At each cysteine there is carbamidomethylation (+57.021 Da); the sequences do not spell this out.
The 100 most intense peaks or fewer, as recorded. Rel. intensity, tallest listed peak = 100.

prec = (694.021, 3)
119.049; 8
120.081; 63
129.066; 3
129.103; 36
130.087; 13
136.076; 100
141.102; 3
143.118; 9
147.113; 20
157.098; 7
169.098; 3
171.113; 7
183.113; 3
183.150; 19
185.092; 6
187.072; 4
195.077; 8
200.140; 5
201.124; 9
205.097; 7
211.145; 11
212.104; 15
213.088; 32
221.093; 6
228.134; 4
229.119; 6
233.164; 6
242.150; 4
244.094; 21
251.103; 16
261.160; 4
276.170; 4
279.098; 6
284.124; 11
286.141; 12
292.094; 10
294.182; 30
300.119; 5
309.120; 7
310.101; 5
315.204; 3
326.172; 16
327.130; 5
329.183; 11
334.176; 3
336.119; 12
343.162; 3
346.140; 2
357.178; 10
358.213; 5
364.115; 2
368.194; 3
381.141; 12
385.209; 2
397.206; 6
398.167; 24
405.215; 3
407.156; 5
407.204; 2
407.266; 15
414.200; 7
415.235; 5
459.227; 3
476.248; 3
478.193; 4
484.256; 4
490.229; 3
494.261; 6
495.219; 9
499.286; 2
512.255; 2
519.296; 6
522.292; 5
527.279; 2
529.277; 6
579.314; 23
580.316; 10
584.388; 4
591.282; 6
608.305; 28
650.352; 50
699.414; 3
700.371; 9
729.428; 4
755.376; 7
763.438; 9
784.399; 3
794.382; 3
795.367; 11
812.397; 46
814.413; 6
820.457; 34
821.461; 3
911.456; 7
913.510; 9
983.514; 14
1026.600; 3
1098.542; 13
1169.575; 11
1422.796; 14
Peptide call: NPDAPIFGVADYGIAGDLFK (almost certain)
Elemental formula: C97H142N22O29
Explained intensity: 85%
Bond coverage: 18 of 19
Protein match: Electron transfer flavoprotein subunit alpha (HMPREF9195_00090, A0AA87NNY1)
Protein positions: 332-351
Residues whose order the peaks leave open: N1-P2
Matched peaks:
- 136.076: Y immonium
- 120.081: F immonium
- 650.352: y6
- 812.397: b8
- 129.103: y1-H2O
- 820.457: y8
- 213.088: PD internal
- 294.182: y2
- 608.305: b6
- 398.167: b4
- 579.314: y5
- 244.094: AGD internal
- 147.113: y1
- 183.150: PI-CO internal
- 251.103: DY-CO internal
- 212.104: b2
- 407.266: y3
- 983.514: y9
- 130.087: y1-NH3
- 1098.542: y10
- 286.141: VAD internal
- 381.141: b4-NH3
- 336.119: DYG internal
- 795.367: b8-NH3
- 1169.575: y11
- 211.145: PI internal
- 284.124: PDA internal
- 580.316: y5 iso1
- 357.178: IAGD internal
- 143.118: VA-CO internal
- 495.219: b5
- 763.438: y7
- 201.124: DL-CO internal
- 195.077: b2-NH3
- 205.097: FG internal
- 309.120: b3-H2O
- 171.113: VA internal
- 755.376: b7
- 157.098: GV internal
- 911.456: b9
- 233.164: IF-CO internal
- 185.092: PD-CO internal
- 591.282: b6-NH3
- 221.093: YG internal
- 494.261: PDAPI internal
- 279.098: DY internal
- 229.119: DL internal
- 397.206: DAPI internal
- 310.101: b3-NH3
- 358.213: PIF internal
- 327.130: b3
- 522.292: y4
- 407.156: ADYG internal
- 415.235: PIFG internal
- 276.170: y2-H2O
- 187.072: DA internal
- 261.160: IF internal
- 478.193: b5-NH3
- 228.134: GVA internal
- 242.150: GIA internal
- 334.176: YGI internal
- 169.098: AP internal
- 343.162: GVAD internal
- 141.102: AP-CO internal
- 821.461: y8 iso1
- 405.215: YGIA internal
- 784.399: a8
- 129.066: AG internal
- 794.382: b8-H2O

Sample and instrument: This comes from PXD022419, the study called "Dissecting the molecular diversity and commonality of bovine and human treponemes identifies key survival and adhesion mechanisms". Experimental condition: material: cell pellet. Proteins were cut into peptides with trypsin. Instrument for these spectra: Q Exactive.